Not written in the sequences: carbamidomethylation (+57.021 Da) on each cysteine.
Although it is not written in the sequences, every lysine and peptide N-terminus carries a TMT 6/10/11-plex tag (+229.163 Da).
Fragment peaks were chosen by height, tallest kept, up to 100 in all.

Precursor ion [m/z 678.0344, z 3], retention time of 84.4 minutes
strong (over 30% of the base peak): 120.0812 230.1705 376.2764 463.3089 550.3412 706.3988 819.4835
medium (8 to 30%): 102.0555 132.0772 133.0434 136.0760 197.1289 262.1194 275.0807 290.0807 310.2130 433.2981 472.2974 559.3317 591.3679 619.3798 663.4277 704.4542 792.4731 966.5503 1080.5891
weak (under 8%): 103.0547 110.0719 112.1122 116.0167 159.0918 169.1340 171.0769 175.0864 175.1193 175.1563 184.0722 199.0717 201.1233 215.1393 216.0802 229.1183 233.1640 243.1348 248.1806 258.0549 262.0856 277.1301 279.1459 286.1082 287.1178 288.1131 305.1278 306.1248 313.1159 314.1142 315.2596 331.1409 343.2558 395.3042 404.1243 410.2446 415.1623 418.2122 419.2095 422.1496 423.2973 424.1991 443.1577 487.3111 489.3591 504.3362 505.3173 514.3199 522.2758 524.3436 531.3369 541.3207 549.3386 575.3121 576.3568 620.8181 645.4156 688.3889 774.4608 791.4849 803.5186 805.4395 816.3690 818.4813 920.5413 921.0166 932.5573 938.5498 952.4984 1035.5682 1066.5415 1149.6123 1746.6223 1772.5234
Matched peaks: y1 +K = 376.2764, y2 +S = 463.3089, y3 +S = 550.3412, y4 +L = 663.4277, y5 +E = 792.4731, y6 +C = 952.4984, y7 +N = 1066.5415, b1 +L = 343.2558, b2 +E = 472.2974, b3 +S = 559.3317, b4 +F = 706.3988, b5 +L = 819.4835, b6 +F = 966.5503, b7 +N = 1080.5891, y4-H2O = 645.4156, y5-H2O = 774.4608, b3-H2O = 541.3207, b4-H2O = 688.3889, a1 = 315.2596, a3 = 531.3369, a5 = 791.4849, LS internal = 201.1233, EL-CO internal = 215.1393, EL internal = 243.1348, CE-CO internal = 262.0856, FN internal = 262.1194, NC internal = 275.0807, CE internal = 290.0807, NCE internal = 404.1243, FNC internal = 422.1496, FLFN internal = 522.2758, imm E = 102.0555, imm F = 120.0812, imm C(cam) = 133.0434, whole tag = 230.1705
Assignment: LESFLFNCELSSK
How sure: 0.99
Mods: only the fixed ones; Elemental formula: C86[13C]8H148N18[15N]2O27S; Precursor mass error: +3.0 ppm; Matched intensity: 67%; Backbone bonds with an ion: 12 of 12; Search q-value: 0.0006; From protein: Nucleophosmin/nucleoplasmin, 3 (npm3, I3JSV6); Protein's organism: Oreochromis niloticus; Observed mass: 2031.081 Da; Order not fixed by the main ion series: none

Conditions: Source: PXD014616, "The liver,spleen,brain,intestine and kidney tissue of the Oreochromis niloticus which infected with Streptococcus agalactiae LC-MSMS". The sample was obtained from Oreochromis niloticus niloticus. Sample conditions: fraction: 5. The proteins underwent trypsin digestion. Fragment spectra were generated by HCD and measured on Q Exactive.